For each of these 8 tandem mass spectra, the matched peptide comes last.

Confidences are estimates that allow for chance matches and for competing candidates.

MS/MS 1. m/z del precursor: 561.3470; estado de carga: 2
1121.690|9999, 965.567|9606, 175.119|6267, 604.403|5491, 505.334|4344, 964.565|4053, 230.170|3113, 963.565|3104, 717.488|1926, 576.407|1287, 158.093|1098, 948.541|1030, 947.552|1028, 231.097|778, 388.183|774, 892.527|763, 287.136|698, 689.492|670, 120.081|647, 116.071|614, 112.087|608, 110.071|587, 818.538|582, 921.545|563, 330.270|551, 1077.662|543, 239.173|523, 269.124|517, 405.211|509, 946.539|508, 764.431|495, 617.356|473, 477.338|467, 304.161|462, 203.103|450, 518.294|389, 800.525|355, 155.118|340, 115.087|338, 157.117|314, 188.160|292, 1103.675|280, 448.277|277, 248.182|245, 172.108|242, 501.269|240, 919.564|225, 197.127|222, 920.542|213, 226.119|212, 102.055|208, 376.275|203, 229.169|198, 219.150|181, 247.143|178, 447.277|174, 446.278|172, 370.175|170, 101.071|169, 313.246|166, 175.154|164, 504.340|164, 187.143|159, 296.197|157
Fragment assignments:
175.119 → y1+ +R
304.161 → y2+ +E
405.211 → y3+ +T
518.294 → y4+ +L
617.356 → y5+ +V
764.431 → y6+ +F
505.334 → b2+ +K(tmt)F
604.403 → b3+ +V
717.488 → b4+ +L
818.538 → b5+ +T
158.093 → y1-NH3+
287.136 → y2-NH3+
388.183 → y3-NH3+
501.269 → y4-NH3+
800.525 → b5-H2O+
330.270 → a1+
477.338 → a2+
576.407 → a3+
689.492 → a4+
1121.690 → precursor+
102.055 → E immonium
112.087 → R-NH3 immonium
120.081 → F immonium
230.170 → tag ion
Candidate: K(tmt)FVLTER, probability 85%; else (tmt)-KFVLTER, probability 10%
Chemical formula: C49[13C]4H89N12[15N]O13
Backbone bonds with an ion: 6 of 6
Taxon: Mus musculus

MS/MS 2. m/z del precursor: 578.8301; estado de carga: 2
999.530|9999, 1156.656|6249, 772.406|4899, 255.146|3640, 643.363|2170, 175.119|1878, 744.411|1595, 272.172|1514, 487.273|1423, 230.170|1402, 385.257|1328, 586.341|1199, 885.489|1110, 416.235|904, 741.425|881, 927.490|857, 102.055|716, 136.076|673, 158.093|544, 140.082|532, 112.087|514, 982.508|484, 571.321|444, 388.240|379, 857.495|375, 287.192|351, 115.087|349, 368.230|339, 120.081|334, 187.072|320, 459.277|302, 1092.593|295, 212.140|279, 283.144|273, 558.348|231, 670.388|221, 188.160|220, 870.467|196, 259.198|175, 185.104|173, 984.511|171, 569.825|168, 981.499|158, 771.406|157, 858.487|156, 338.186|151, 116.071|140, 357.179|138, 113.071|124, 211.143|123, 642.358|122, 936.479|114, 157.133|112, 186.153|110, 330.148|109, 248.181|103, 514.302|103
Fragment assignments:
175.119 → y1+ +R
272.172 → y2+ +P
385.257 → y3+ +L
514.302 → y4+ +E
571.321 → y5+ +G
670.388 → y6+ +V
741.425 → y7+ +A
870.467 → y8+ +E
287.192 → b1+ +(tmt)-G
416.235 → b2+ +E
487.273 → b3+ +A
586.341 → b4+ +V
643.363 → b5+ +G
772.406 → b6+ +E
885.489 → b7+ +L
158.093 → y1-NH3+
255.146 → y2-NH3+
368.230 → y3-NH3+
259.198 → a1+
388.240 → a2+
459.277 → a3+
558.348 → a4+
744.411 → a6+
857.495 → a7+
569.825 → precursor-H2O++
1156.656 → precursor+
187.072 → int. GE
211.143 → int. LP
357.179 → int. EAVG
102.055 → E immonium
112.087 → R-NH3 immonium
230.170 → tag ion
Candidate: (tmt)-GEAVGELPR, probability 99%
Chemical formula: C47[13C]4H86N13[15N]O16
Backbone bonds with an ion: 8 of 8
Taxon: Mus musculus

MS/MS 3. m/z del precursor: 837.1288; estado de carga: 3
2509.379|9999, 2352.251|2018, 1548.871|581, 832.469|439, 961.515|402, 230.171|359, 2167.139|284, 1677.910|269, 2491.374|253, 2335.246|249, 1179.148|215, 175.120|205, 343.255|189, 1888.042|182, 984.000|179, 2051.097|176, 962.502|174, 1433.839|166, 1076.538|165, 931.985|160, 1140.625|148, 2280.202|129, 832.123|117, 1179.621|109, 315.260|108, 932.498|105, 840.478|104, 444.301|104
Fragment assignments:
175.120 → y1+ +R
832.469 → y7+
961.515 → y8+ +E
1076.538 → y9+ +D
984.000 → y14++
2167.139 → y16+ +TV
343.255 → b1+ +(tmt)-L
444.301 → b2+ +T
1433.839 → b8+
1548.871 → b9+ +D
1677.910 → b10+ +E
1888.042 → b12+ +PL
2051.097 → b13+ +Y
2335.246 → b16+ +IGN
931.985 → y13-NH3++
315.260 → a1+
2509.379 → precursor+
230.171 → tag ion
Candidate: (tmt)-LTVSW(diox)LK(tmt)DDEPLYIGNR, probability 85%; else something else, probability 15%
Chemical formula: C108[13C]8H183N25[15N]2O34
Backbone bonds with an ion: 9 of 16
Taxon: Mus musculus

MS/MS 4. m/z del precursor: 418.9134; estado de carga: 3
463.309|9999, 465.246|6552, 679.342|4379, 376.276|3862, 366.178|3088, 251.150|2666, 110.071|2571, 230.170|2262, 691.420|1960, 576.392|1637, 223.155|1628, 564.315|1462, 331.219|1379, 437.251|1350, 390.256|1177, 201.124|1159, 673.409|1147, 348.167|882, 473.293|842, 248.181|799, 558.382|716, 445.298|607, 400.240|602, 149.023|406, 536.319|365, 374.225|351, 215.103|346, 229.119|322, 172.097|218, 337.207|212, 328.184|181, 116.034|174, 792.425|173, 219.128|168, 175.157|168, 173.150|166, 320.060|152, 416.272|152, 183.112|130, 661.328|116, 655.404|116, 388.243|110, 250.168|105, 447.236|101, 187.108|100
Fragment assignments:
376.276 → y1+ +K(tmt)
463.309 → y2+ +S
576.392 → y3+ +L
691.420 → y4+ +D
251.150 → b2+ +HL
366.178 → b3+ +D
465.246 → b4+ +V
564.315 → b5+ +V
679.342 → b6+ +D
792.425 → b7+ +L
445.298 → y2-H2O+
558.382 → y3-H2O+
673.409 → y4-H2O+
337.207 → y4-H2O++
348.167 → b3-H2O+
447.236 → b4-H2O+
661.328 → b6-H2O+
223.155 → a2+
437.251 → a4+
536.319 → a5+
183.112 → int. LS-H2O
187.108 → int. DV-CO
201.124 → int. LS
215.103 → int. DV
229.119 → int. LD
110.071 → H immonium
230.170 → tag ion
Candidate: HLDVVDLSK(tmt), probability 99%
Chemical formula: C53[13C]4H96N13[15N]O17
Backbone bonds with an ion: 7 of 8
Taxon: Mus musculus

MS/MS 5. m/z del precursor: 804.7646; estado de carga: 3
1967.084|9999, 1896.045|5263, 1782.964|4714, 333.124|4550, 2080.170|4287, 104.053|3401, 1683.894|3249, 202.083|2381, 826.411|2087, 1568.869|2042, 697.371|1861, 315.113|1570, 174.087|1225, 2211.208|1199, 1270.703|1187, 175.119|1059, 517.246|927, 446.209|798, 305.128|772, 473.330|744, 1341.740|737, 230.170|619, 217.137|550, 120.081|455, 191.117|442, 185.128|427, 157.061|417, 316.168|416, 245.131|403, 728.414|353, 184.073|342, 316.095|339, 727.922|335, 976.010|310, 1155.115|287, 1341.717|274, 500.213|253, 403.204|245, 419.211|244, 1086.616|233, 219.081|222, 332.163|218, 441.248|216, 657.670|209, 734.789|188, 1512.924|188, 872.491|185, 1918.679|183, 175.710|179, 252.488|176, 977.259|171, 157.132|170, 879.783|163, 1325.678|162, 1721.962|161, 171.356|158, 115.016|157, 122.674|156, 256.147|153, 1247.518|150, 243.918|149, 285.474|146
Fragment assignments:
175.119 → y1+ +R
697.371 → y5+
826.411 → y6+ +E
1270.703 → y8+ +SK(tmt)
1341.740 → y9+ +A
727.922 → y10++ +L
1568.869 → y11+ +N
1683.894 → y12+ +D
1782.964 → y13+ +V
1896.045 → y14+ +L
1967.084 → y15+ +A
2080.170 → y16+ +I
2211.208 → y17+ +M
202.083 → b2+ +NS
333.124 → b3+ +M
446.209 → b4+ +I
517.246 → b5+ +A
184.073 → b2-H2O+
315.113 → b3-H2O+
316.095 → b3-NH3+
500.213 → b5-NH3+
174.087 → a2+
305.128 → a3+
157.132 → int. IA-CO
185.128 → int. IA
217.137 → int. MI-CO
219.081 → int. SM
245.131 → int. MI
316.168 → int. MIA
332.163 → int. SMI
403.204 → int. SMIA
104.053 → M immonium
230.170 → tag ion
Candidate: NSMIALVDNLASK(tmt)EPYYVR, probability 99%
Chemical formula: C105[13C]4H175N26[15N]O32S
Backbone bonds with an ion: 13 of 18
Taxon: Mus musculus

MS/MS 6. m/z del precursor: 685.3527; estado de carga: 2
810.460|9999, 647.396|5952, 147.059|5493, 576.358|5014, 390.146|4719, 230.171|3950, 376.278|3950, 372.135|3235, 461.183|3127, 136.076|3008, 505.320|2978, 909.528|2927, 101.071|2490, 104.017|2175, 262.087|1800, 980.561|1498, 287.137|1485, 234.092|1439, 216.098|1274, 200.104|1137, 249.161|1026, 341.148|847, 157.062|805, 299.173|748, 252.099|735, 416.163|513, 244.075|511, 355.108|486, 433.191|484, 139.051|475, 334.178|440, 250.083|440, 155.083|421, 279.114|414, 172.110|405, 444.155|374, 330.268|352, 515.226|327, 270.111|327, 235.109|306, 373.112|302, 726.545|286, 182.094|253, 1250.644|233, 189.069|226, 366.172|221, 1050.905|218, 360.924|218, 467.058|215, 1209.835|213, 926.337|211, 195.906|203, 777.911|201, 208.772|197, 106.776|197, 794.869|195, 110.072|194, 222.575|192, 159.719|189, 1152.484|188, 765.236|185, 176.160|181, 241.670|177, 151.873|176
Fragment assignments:
376.278 → y1+ +K(tmt)
505.320 → y2+ +E
576.358 → y3+ +A
647.396 → y4+ +A
810.460 → y5+ +Y
909.528 → y6+ +V
980.561 → y7+ +A
262.087 → b2+ +C(pam)S
390.146 → b3+ +Q
461.183 → b4+ +A
244.075 → b2-H2O+
372.135 → b3-H2O+
444.155 → b4-NH3+
147.059 → a1+
234.092 → a2+
433.191 → a4+
172.110 → int. QA-CO
200.104 → int. QA
216.098 → int. SQ
235.109 → int. YA
287.137 → int. SQA
299.173 → int. QAV
334.178 → int. AVY
101.071 → Q immonium
136.076 → Y immonium
230.171 → tag ion
Candidate: C(pam)SQAVYAAEK(tmt), probability 99%
Chemical formula: C56[13C]4H97N14[15N]O19S
Backbone bonds with an ion: 8 of 9
Taxon: Mus musculus

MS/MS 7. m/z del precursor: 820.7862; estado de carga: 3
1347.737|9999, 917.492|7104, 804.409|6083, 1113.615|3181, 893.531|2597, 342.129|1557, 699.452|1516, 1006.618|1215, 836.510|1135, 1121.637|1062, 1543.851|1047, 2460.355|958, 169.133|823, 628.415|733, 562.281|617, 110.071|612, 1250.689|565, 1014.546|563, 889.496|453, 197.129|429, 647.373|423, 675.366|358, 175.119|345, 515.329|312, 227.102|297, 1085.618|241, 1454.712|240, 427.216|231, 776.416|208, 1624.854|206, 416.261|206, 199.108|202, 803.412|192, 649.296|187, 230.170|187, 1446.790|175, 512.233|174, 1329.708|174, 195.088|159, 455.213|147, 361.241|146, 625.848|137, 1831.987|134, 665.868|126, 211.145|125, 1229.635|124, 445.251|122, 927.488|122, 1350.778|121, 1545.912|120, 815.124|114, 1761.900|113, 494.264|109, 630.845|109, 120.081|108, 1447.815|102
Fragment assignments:
175.119 → y1+ +R
416.261 → y3+ +QI
515.329 → y4+ +V
628.415 → y5+ +L
699.452 → y6+ +A
836.510 → y7+ +H
893.531 → y8+ +G
1006.618 → y9+ +I
1121.637 → y10+ +D
1250.689 → y11+ +E
625.848 → y11++
1347.737 → y12+ +P
1446.790 → y13+ +V
1543.851 → y14+ +P
562.281 → b2+ +(tmt)-NW(diox)
675.366 → b3+ +I
804.409 → b4+ +E
917.492 → b5+ +I
1014.546 → b6+ +P
1113.615 → b7+ +V
1624.854 → b12+
1761.900 → b13+ +H
647.373 → a3+
776.416 → a4+
889.496 → a5+
1085.618 → a7+
2460.355 → precursor+
169.133 → int. PV-CO
195.088 → int. GH
197.129 → int. PV
199.108 → int. PE-CO
211.145 → int. IP
227.102 → int. PE
342.129 → int. PED
455.213 → int. PEDI
512.233 → int. PEDIG
649.296 → int. PEDIGH
110.071 → H immonium
230.170 → tag ion
Candidate: (tmt)-NW(diox)IEIPVPEDIGHALVQIR, probability 90%
Chemical formula: C109[13C]4H179N28[15N]O32
Backbone bonds with an ion: 16 of 18
Taxon: Mus musculus

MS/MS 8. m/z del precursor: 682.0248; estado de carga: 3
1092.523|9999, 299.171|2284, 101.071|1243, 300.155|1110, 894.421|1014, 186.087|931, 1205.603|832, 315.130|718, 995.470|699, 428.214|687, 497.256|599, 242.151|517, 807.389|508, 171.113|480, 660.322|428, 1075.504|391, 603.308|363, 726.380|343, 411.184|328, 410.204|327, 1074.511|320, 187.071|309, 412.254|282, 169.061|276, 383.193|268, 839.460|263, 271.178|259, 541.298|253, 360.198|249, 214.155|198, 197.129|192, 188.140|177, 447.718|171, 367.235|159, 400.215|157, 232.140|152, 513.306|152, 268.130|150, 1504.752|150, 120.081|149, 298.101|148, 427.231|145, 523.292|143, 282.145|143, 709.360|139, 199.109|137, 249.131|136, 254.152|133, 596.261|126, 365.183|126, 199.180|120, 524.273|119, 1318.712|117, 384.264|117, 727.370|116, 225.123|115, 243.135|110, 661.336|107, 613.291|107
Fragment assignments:
232.140 → y2+ +GR
360.198 → y3+ +Q
497.256 → y4+ +H
249.131 → y4++
660.322 → y5+ +Y
807.389 → y6+ +F
894.421 → y7+ +S
447.718 → y7++
995.470 → y8+ +T
1092.523 → y9+ +P
1205.603 → y10+ +I
603.308 → y10++
1504.752 → y13+ +GEI
171.113 → b2+ +IG
299.171 → b3+ +Q
412.254 → b4+ +L
726.380 → b7+ +QGE
839.460 → b8+ +I
1074.511 → y9-H2O+
1075.504 → y9-NH3+
282.145 → b3-NH3+
523.292 → b5-NH3+
709.360 → b7-NH3+
271.178 → a3+
169.061 → int. GE-H2O
186.087 → int. GQ
187.071 → int. GE
199.109 → int. PT
214.155 → int. QL-CO
225.123 → int. EI-H2O
242.151 → int. QL
243.135 → int. EI
300.155 → int. GEI
315.130 → int. QGE
427.231 → int. GQLQ
428.214 → int. LQGE
101.071 → Q immonium
120.081 → F immonium
Candidate: IGQLQGEIIPTSFYHQGR, probability 99%
Chemical formula: C92H142N26O27
Backbone bonds with an ion: 14 of 17
Taxon: Mus musculus

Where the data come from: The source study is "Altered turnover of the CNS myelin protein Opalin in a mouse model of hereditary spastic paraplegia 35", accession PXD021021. Sample from Mus musculus. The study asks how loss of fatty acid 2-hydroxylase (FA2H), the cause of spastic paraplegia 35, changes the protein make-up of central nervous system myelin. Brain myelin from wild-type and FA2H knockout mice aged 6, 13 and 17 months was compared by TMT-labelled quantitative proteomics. Digestion enzyme: trypsin. Acquired on LTQ Orbitrap Velos. Note that fragments of known charge are reported as if singly charged.